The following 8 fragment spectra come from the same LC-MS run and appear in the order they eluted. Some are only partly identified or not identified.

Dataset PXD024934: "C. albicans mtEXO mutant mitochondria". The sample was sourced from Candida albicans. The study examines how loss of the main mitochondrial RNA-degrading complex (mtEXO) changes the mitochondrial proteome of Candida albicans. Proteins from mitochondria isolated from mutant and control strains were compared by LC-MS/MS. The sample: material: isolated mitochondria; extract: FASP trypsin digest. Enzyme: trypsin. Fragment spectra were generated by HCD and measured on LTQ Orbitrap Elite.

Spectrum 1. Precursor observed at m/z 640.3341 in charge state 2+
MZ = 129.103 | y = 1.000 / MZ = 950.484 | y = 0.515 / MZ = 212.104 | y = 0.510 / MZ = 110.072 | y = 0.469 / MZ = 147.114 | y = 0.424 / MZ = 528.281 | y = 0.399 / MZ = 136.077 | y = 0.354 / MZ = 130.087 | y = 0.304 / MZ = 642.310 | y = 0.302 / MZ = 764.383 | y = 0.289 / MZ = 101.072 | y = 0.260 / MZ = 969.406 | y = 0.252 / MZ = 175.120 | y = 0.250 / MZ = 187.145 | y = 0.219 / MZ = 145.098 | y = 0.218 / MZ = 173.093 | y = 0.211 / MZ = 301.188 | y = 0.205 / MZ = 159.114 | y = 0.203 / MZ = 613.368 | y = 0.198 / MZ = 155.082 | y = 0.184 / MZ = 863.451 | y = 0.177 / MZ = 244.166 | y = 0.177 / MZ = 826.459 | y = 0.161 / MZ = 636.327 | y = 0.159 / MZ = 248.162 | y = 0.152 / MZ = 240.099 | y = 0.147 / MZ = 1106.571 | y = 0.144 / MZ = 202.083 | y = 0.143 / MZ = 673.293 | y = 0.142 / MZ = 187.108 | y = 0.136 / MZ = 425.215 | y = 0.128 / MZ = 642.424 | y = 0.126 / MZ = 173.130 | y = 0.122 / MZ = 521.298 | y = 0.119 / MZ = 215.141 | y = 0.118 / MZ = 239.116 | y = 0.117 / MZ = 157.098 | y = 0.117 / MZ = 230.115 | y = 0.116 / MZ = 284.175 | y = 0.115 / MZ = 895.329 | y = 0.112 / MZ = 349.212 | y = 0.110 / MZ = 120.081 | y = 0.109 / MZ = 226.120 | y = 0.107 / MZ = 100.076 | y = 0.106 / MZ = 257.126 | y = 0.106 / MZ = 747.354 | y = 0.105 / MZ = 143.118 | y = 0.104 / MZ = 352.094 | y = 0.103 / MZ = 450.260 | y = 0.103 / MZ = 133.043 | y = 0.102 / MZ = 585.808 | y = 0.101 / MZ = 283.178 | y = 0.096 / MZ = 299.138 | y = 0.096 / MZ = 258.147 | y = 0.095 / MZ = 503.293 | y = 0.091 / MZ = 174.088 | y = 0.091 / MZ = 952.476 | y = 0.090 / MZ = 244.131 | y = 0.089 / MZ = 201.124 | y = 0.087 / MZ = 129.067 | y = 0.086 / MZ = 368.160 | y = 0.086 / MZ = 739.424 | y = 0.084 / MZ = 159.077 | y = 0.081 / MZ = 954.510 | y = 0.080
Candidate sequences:
- ATGVSVQDATTTK isolated at M+1	confident
Mods: none
Chemical formula: C52H91N15O22
Monoisotopic mass: 1277.6463 Da
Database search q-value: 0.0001
Order taken from the database: A1-T2
Assignments: 147.114 y1, 248.162 y2, 349.212 y3, 450.260 y4, 521.298 y5, 636.327 y6, 764.383 y7, 863.451 y8, 950.484 y9, 1106.571 y11, 173.093 b2, 230.115 b3, 129.103 y1-H2O, 130.087 y1-NH3, 747.354 y7-NH3, 155.082 b2-H2O, 212.104 b3-H2O, 145.098 a2, 226.120 internal GVS-H2O, 244.131 internal GVS, 258.147 internal TGV, 101.072 Q immonium

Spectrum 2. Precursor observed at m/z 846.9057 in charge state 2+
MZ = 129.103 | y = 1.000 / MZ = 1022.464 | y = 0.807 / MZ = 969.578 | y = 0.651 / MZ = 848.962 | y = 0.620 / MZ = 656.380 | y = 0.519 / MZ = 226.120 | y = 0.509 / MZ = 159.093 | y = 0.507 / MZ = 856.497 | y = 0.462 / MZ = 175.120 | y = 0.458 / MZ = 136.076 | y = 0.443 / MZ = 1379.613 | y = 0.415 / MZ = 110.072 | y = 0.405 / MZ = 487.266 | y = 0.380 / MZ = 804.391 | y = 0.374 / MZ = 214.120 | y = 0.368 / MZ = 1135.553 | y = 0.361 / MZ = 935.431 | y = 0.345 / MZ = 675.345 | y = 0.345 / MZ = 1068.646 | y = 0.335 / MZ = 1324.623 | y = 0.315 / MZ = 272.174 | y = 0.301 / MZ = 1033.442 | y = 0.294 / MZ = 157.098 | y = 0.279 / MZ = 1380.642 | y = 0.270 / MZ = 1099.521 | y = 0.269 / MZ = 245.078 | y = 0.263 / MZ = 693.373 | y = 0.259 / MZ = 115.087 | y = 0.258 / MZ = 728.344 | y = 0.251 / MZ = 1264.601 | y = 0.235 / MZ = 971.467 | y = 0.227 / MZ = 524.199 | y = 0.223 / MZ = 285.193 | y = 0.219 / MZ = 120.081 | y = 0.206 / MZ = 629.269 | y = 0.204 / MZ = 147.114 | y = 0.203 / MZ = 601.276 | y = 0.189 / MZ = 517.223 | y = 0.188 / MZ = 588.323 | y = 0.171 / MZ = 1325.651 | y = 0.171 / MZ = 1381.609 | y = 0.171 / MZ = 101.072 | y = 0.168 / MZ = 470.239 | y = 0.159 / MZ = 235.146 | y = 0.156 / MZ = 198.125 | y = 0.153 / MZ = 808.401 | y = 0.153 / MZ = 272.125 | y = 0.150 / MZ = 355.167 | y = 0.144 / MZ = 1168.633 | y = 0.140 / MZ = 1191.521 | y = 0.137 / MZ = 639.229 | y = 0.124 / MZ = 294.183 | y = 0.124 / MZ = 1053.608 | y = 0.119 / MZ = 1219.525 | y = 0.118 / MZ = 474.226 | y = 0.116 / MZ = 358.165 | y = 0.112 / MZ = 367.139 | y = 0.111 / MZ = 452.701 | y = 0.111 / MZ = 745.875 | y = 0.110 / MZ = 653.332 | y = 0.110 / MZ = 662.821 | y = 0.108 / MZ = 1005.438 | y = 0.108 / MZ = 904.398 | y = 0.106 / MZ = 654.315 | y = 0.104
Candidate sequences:
- GVGVDELSMESTPAGSR isolated at M+1	confident
Mods: none
Chemical formula: C68H114N20O28S
Monoisotopic mass: 1690.7832 Da
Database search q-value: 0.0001
Order taken from the database: G1-V2, S11-T12, P13-S16
Assignments: 175.120 y1, 487.266 y5, 675.345 y7, 804.391 y8, 935.431 y9, 1022.464 y10, 1135.553 y11, 1264.601 y12, 1379.613 y13, 157.098 b2, 214.120 b3, 470.239 y5-NH3, 1005.438 y10-NH3, 129.103 a2, 226.120 internal PAG, 272.125 internal GVD, 358.165 internal DEL

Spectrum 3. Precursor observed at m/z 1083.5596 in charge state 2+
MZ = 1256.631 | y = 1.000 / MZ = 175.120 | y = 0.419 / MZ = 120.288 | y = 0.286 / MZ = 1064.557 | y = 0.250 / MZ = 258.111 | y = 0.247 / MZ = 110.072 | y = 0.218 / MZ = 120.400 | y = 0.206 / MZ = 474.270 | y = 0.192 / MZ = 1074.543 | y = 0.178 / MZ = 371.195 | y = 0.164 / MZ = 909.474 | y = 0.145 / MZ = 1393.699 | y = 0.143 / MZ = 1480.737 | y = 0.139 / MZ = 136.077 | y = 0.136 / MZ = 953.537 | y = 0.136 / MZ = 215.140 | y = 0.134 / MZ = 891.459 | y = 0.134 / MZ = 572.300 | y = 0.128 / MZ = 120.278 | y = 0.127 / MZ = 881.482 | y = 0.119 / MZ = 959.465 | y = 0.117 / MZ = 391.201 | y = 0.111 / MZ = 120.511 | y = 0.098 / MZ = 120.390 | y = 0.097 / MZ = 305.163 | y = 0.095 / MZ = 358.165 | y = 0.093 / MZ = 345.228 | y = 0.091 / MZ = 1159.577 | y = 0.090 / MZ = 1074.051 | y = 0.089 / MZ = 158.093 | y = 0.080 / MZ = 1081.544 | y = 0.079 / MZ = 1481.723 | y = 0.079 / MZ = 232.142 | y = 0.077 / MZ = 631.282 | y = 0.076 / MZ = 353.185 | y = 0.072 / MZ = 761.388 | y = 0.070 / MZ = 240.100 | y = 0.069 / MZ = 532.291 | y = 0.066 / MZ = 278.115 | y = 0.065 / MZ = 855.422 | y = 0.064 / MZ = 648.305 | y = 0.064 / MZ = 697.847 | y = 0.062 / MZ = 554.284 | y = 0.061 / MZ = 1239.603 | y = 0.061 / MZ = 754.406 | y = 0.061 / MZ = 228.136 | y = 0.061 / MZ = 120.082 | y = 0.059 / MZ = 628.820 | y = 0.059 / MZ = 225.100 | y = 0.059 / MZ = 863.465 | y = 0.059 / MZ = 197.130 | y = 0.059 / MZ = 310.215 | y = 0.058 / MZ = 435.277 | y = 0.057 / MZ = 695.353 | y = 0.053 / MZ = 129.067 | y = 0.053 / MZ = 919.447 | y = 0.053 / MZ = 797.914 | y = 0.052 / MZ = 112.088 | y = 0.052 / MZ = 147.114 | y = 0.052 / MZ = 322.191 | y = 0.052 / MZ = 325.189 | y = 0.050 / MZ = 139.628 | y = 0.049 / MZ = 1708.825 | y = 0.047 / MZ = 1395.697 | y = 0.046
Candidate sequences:
- LTIEDLSHPSINQQDEIGR isolated at M+1	probable
Mods: none
Chemical formula: C91H149N27O34
Monoisotopic mass: 2164.0760 Da
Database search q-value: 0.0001
Order taken from the database: L1-T2, S10-I11, N12-D15
Assignments: 175.120 y1, 232.142 y2, 345.228 y3, 474.270 y4, 959.465 y8, 1159.577 y10, 1256.631 y11, 628.820 y11²⁺, 1393.699 y12, 1480.737 y13, 1708.825 y15, 919.447 y16²⁺, 215.140 b2, 572.300 b5, 909.474 b8, 158.093 y1-NH3, 1239.603 y11-NH3, 197.130 b2-H2O, 310.215 b3-H2O, 554.284 b5-H2O, 754.406 b7-H2O, 891.459 b8-H2O, 881.482 a8, 1074.051 p-H2O²⁺, 1074.543 p-NH3²⁺, 225.100 internal SH, 228.136 internal IN, 358.165 internal IED, 110.072 H immonium, 112.088 R-NH3 immonium

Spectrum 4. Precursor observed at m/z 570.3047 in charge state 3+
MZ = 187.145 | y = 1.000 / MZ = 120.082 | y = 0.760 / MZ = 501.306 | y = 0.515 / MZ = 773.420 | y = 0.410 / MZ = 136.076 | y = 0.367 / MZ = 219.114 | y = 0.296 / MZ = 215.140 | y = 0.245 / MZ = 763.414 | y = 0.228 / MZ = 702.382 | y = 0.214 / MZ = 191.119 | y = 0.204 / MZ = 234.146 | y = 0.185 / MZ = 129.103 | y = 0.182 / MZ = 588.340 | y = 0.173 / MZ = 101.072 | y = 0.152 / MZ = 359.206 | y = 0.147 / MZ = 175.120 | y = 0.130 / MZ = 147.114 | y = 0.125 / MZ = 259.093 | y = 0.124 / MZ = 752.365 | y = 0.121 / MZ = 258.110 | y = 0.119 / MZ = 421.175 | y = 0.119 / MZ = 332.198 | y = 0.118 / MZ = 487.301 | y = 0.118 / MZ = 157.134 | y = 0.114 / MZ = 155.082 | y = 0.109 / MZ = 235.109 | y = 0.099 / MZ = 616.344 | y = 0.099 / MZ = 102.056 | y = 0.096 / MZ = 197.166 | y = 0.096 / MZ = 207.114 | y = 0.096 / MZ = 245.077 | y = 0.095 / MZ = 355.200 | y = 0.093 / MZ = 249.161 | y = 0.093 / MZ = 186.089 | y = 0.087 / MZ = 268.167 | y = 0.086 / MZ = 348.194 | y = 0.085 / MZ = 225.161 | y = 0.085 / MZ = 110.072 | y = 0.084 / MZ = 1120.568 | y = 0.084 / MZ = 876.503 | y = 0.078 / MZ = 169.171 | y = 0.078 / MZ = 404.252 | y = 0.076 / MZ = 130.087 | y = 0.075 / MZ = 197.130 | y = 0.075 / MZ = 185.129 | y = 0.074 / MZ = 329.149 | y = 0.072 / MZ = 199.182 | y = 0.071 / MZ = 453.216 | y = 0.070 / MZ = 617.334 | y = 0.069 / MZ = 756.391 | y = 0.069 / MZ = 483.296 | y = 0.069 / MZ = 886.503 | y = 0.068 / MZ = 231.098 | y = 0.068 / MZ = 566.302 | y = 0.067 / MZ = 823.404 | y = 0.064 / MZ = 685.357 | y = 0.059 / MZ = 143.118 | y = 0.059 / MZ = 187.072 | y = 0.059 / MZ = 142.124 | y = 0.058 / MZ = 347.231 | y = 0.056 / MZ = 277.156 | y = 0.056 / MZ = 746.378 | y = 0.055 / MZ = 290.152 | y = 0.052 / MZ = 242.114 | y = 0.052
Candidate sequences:
- TLEEIDEIFEKPSR isolated at M+3	probable
Mods: none
Chemical formula: C75H120N18O27
Monoisotopic mass: 1704.8570 Da
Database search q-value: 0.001
Order taken from the database: T1-L2, D6-E7, P12-S13
Assignments: 175.120 y1, 359.206 y3, 487.301 y4, 616.344 y5, 763.414 y6, 876.503 y7, 1120.568 y9, 617.334 y10²⁺, 746.378 y12²⁺, 215.140 b2, 197.130 b2-H2O, 187.145 a2, 355.200 internal EKP, 102.056 E immonium, 120.082 F immonium

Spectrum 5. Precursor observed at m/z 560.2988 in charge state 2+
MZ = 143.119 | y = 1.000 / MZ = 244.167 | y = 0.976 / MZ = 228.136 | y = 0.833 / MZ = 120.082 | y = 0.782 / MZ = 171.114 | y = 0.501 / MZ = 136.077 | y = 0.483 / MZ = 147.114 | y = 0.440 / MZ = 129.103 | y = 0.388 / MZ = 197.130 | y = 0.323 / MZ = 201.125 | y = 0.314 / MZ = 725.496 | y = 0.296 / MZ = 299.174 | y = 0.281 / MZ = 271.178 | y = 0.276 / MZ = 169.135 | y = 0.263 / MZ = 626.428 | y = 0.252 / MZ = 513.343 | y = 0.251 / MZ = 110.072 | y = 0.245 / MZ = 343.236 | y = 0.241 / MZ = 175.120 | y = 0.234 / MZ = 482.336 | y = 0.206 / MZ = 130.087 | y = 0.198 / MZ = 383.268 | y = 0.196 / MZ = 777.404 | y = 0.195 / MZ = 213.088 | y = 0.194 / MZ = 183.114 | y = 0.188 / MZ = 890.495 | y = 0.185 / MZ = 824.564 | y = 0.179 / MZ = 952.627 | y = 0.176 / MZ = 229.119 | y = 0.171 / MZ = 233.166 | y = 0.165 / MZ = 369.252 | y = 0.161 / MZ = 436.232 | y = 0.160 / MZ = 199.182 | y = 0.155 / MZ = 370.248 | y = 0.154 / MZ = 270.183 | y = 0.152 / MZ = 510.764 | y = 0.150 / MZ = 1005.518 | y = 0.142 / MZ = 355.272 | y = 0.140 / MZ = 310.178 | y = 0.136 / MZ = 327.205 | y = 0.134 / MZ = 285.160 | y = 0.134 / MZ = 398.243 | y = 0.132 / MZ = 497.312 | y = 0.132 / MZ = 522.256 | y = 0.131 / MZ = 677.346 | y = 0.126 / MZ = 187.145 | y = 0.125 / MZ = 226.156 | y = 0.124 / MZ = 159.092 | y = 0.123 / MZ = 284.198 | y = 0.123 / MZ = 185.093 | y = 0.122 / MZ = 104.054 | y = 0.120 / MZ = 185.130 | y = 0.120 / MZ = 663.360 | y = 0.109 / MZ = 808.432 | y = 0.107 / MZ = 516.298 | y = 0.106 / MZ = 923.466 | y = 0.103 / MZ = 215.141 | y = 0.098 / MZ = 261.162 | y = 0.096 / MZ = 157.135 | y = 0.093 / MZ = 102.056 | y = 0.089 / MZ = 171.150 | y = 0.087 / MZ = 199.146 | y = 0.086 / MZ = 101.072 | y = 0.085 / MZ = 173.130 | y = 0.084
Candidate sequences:
- VPDLTHFYK	likely
Assignments: 147.114 y1, 310.178 y2, 808.432 y6, 923.466 y7, 510.764 y8²⁺, 197.130 b2, 129.103 y1-H2O, 130.087 y1-NH3, 677.346 y5-H2O, 169.135 a2, 110.072 H immonium, 120.082 F immonium, 136.077 Y immonium

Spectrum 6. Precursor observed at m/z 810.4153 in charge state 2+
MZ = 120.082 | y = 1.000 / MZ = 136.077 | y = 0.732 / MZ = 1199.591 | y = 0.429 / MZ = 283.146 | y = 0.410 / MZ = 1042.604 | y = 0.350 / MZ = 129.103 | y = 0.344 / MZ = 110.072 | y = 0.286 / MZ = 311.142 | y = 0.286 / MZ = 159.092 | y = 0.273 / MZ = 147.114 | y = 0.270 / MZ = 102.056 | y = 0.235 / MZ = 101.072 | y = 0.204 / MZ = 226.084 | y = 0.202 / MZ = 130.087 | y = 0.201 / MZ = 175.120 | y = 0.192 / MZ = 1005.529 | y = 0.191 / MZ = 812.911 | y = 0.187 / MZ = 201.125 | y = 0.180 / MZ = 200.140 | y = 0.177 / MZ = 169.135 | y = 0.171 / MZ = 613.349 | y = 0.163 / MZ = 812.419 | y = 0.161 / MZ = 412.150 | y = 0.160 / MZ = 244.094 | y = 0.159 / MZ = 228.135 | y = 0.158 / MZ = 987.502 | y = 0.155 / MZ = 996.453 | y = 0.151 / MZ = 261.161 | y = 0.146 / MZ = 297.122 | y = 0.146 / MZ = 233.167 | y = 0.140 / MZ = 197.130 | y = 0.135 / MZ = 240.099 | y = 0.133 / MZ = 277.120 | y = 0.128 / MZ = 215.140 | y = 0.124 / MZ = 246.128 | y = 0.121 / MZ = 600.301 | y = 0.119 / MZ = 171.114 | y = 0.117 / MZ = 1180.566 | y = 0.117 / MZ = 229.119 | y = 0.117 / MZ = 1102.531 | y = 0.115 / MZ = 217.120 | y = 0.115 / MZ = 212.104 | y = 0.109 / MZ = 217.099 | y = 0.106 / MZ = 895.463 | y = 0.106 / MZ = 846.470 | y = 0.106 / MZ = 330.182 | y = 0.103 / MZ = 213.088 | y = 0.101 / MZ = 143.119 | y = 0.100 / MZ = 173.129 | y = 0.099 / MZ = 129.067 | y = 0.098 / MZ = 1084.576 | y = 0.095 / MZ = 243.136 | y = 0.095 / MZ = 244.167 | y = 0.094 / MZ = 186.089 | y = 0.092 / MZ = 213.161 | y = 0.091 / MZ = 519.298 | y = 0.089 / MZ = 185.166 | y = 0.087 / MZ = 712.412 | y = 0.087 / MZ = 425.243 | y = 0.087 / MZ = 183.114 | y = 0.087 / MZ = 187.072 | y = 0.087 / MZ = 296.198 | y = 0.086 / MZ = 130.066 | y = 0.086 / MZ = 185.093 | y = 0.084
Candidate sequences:
- ENADFPVVEVC(+57.02)VLK isolated at M+1	probable
Mods: carbamidomethylation on C11
Chemical formula: C72H115N17O23S
Monoisotopic mass: 1617.8072 Da
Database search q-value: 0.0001
Order taken from the database: E1-N2, A3-F5, P6-V7, V8-V10, C11-L13
Assignments: 147.114 y1, 519.298 y4, 846.470 y7, 1042.604 y9, 244.094 b2, 129.103 y1-H2O, 130.087 y1-NH3, 226.084 b2-H2O, 297.122 b3-H2O, 412.150 b4-H2O, 102.056 a1, 296.198 internal PVV, 425.243 internal PVVE, 120.082 F immonium

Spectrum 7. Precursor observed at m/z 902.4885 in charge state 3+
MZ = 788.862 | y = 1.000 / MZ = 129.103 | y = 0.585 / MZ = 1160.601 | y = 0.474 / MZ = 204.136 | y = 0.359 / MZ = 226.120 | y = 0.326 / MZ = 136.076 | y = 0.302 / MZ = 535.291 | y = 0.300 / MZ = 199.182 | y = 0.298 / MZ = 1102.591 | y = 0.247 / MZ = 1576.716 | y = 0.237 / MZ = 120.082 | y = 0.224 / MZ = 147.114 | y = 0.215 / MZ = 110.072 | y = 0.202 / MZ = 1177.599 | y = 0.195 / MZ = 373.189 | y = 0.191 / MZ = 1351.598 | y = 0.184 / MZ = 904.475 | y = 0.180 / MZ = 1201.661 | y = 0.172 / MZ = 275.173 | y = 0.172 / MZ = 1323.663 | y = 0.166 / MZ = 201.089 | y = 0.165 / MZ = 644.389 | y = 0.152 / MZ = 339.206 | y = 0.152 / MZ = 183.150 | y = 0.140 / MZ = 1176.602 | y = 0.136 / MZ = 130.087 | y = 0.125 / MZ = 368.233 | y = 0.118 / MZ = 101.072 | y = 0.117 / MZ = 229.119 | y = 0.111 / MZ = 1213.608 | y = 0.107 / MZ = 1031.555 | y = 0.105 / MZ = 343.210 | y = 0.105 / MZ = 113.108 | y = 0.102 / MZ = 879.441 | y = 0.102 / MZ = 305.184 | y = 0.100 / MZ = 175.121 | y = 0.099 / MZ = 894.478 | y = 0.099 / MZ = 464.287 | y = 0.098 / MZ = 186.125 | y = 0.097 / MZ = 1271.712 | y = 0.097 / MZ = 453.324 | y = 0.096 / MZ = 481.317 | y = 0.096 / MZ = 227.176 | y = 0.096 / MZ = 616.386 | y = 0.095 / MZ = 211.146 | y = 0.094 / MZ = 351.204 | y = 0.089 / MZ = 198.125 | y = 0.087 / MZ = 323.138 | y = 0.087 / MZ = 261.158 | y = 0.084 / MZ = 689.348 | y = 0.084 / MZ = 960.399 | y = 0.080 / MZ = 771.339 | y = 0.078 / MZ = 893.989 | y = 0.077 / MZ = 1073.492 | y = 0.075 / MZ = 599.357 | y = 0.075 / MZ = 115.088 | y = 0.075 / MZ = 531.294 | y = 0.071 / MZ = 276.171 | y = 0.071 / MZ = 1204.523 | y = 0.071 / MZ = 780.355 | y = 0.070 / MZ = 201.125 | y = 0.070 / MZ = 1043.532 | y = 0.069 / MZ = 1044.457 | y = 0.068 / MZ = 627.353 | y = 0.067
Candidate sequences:
- KIYNVTGFLEEHPGGGEIILPYAGK isolated at M+3	possible
Assignments: 147.114 y1, 204.136 y2, 275.173 y3, 535.291 y5, 1271.712 y13, 129.103 y1-H2O, 130.087 y1-NH3, 186.125 y2-H2O, 627.353 y13-H2O²⁺, 351.204 b6-H2O²⁺, 110.072 H immonium, 120.082 F immonium, 136.076 Y immonium

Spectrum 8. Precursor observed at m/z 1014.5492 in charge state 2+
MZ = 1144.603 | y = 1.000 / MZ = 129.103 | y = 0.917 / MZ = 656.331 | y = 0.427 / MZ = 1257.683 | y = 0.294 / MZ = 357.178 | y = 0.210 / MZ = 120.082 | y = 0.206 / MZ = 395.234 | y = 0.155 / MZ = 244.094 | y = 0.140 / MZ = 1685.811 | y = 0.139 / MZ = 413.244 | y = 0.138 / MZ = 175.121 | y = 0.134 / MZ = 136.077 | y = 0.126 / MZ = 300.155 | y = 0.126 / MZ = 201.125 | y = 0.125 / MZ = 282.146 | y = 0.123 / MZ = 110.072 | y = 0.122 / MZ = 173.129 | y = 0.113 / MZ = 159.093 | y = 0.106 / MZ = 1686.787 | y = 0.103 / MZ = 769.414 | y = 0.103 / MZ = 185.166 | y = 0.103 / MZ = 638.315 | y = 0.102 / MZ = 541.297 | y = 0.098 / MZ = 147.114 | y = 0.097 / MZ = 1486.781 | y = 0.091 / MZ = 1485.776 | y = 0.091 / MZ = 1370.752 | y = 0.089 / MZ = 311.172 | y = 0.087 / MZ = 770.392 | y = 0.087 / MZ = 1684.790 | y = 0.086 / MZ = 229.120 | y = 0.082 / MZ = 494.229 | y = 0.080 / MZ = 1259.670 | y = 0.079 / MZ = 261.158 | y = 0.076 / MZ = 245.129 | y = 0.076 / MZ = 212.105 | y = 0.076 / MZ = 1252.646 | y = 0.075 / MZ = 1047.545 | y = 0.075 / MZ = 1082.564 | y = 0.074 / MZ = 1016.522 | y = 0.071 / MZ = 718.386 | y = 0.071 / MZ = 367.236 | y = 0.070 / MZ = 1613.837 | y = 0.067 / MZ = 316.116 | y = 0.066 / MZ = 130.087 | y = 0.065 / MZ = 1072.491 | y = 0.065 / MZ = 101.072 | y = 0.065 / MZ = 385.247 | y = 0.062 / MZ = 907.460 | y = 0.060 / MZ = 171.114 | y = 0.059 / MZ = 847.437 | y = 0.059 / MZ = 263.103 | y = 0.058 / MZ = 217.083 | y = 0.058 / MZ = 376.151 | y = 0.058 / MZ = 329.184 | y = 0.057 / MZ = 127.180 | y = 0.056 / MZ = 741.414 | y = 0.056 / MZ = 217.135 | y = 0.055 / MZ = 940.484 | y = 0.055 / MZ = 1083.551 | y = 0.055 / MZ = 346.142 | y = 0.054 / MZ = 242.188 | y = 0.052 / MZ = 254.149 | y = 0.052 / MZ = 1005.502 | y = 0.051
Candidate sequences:
- VLKPGGVFGVYEWVMTDK isolated at M+3	possible
- RQLEELQQSTLSHFRR	unlikely
Assignments under the best match: 147.114 y1, 494.229 y4, 1684.790 y15, 129.103 y1-H2O, 130.087 y1-NH3, 185.166 a2, 120.082 F immonium, 136.077 Y immonium, 159.093 W immonium